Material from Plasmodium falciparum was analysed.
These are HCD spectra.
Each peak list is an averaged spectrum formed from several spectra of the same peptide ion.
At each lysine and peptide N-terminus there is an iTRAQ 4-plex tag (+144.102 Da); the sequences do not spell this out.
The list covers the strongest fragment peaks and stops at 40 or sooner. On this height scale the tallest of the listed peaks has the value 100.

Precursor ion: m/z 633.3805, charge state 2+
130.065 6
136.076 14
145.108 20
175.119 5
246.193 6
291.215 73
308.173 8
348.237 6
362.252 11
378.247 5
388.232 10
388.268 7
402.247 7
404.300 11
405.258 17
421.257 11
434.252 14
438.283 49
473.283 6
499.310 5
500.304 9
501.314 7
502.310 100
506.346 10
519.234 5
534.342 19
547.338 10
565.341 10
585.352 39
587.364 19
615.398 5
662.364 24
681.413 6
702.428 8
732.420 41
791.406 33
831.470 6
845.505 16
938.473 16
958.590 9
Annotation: Imm-Y at 136.076, intact tag at 145.108, y1 at 291.215, b1 at 308.173, b2 at 421.257, y2 at 438.283, a3 at 506.346, b3 at 534.342, y3 at 585.352, b4 at 681.413, y4 at 732.420, y5 at 845.505, y6 at 958.590
First choice: YLIFFFK
How sure: 0.99
Elemental formula: C62[13C]6H96N10[15N]2O11
Calculated monoisotopic mass: 1264.7464 Da
Matched intensity: 46%
Cleavages seen: 6 of 6
Residues the ladder does not order: none